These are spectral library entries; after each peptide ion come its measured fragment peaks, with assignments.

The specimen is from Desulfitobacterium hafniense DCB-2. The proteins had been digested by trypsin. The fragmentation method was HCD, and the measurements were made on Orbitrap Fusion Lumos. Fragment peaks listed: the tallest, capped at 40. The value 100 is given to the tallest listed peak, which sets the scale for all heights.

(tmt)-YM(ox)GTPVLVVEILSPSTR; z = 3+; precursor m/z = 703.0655
169.13 25 int PV-CO
171.15 7 int VV-CO
175.12 16 y1
178.25 16
197.13 10 int PV
199.15 6 int VV
201.12 9 int LS
229.12 15 int VE
259.14 6 y2-NH3
326.67 7
340.67 14
349.68 12
389.20 12
393.24 7 b1
443.23 21 y4-NH3
447.74 17
460.25 38 y4
504.28 20
530.26 8 y5-NH3
547.29 66 y5
553.81 9
634.34 12 b4-CH4SO
654.32 6
660.37 54 y6
670.35 8 a4
680.33 12 b4-H2O
698.34 67 b4
773.46 41 y7
802.47 7
830.47 17 b6-CH4SO
866.47 11 a6
884.49 6 y8-H2O
894.46 100 b6
902.50 54 y8
943.55 15 b7-CH4SO
1001.57 37 y9
1007.55 83 b7
1042.62 7 b8-CH4SO
1100.64 12 y10
1106.62 24 b8
Reliability: confident

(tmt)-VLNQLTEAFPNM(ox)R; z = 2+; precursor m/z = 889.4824
175.12 20 y1
178.25 12
212.10 16
230.17 100 whole tag
295.14 8
301.25 40 a1
329.24 57 b1
393.24 16
394.24 16
442.32 23 b2
452.23 23
469.25 22 y4-CH4SO
506.32 12
507.32 16
556.37 27 b3
573.40 9
616.32 10 y5-CH4SO
621.41 9
656.43 11 a4
684.43 35 b4
687.36 24 y6-CH4SO
797.51 25 b5
821.96 11
848.97 12
857.48 98 precursor-CH4SO++
898.56 16 b6
917.45 23 y8-CH4SO
1027.60 37 b7
1030.54 17 y9-CH4SO
1098.64 41 b8
1158.59 13 y10-CH4SO
1217.71 10 a9
1245.71 24 b9
1255.61 8
1272.64 32 y11-CH4SO
1385.72 41 y12-CH4SO
1484.79 11
1555.83 14
1556.83 16
1558.84 31
Reliability: confident

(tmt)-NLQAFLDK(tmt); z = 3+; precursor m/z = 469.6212
101.07 3 imm(Q)
103.05 1
120.08 76 imm(F)
120.08 1
120.09 1
175.16 1
176.16 2
188.16 2
191.12 5
201.12 1
230.17 28 whole tag
233.17 7
237.67 2
293.18 5
316.22 5 a1
328.70 2
344.22 49 b1
376.28 62 y1
429.31 15 a2
456.32 1
457.30 50 b2
473.30 2 y2-H2O
474.33 43
490.30 2
491.31 89 y2
557.37 14 a3
568.33 3 b3-NH3
585.36 100 b3
604.39 46 y3
611.38 5
612.41 1
628.40 15 a4
639.37 5 b4-NH3
656.40 68 b4
751.46 9 y4
758.45 2
775.47 6 a5
786.44 2 b5-NH3
803.47 10 b5
822.50 4 y5
Reliability: confident

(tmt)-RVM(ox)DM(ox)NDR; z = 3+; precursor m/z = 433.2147
116.07 9
158.09 13 y1-NH3
159.10 8
175.12 76 y1
178.25 16
178.26 15
193.64 12 b1++
199.65 27
229.18 100
290.15 10 y2
296.88 12
306.21 8
315.20 12
328.21 30
338.21 8
342.21 36
344.16 8
344.25 10
351.20 8
360.21 16
366.87 14
369.25 15
374.21 8 b4++
388.20 9
390.55 100
390.86 9
401.18 11
404.19 24 y3
407.21 12
411.88 14 precursor-CH4SO+++
412.21 26
440.32 14
440.75 12
468.32 25 b2-NH3
487.23 36 y4-CH4SO
498.26 24
507.27 10
602.26 16 y5-CH4SO
666.38 9
685.29 8
Reliability: confident

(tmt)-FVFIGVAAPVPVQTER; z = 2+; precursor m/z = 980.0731
169.13 18 int PV-CO
173.15 8
175.12 32 y1
178.25 10
197.13 15 int PV
230.17 96 whole tag
325.19 26 int PVQ
349.25 41 a1
377.24 100 b1
448.31 27 a2
476.31 90 b2
595.38 18 a3
623.38 76 b3
708.47 8 a4
712.37 21 y6-NH3
729.39 23 y6
736.46 22 b4
793.48 47 b5
892.55 20 b6
925.51 25 y8
926.52 26 y8 isotope
963.59 17 b7
964.59 24
996.55 17 y9
997.55 17 y9 isotope
1034.63 19 b8
1067.59 27 y10
1068.59 27 y10 isotope
1166.66 9 y11
1167.66 10 y11 isotope
1223.68 51 y12
1224.68 72 y12 isotope
1336.76 17 y13
1337.76 34
1483.83 15 y14
1484.83 49
1583.90 25
1730.97 12
1802.01 13
1805.01 19
Reliability: confident

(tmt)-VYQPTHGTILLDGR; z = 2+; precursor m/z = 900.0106
110.07 13 imm(H)
158.09 6 y1-NH3
175.12 9 y1
215.11 7 y2-NH3
230.17 83 whole tag
232.14 100 y2
292.13 6 int YQ
301.25 45 a1
329.24 56 b1
347.17 8 y3
464.31 11 a2
492.30 50 b2
494.24 6 int PTHGT
506.78 6 b7++
509.33 10
548.30 19 b8-H2O++
557.30 22 b8++
573.34 7 y5
589.31 6
592.37 20 a3
599.85 6
607.32 6 int PTHGTI
613.84 7 b9++
620.36 49 b3
720.41 7
818.47 17 b5
844.49 22 y8
927.53 7 a6
948.52 10
955.52 6 b6
981.55 17 y9
1082.60 8 y10
1161.64 8 y11-H2O
1179.65 75 y11
1290.69 11 y12-NH3
1307.71 13 y12
1470.77 32 y13
1567.87 9 b12
1640.88 16
1643.89 9
Reliability: confident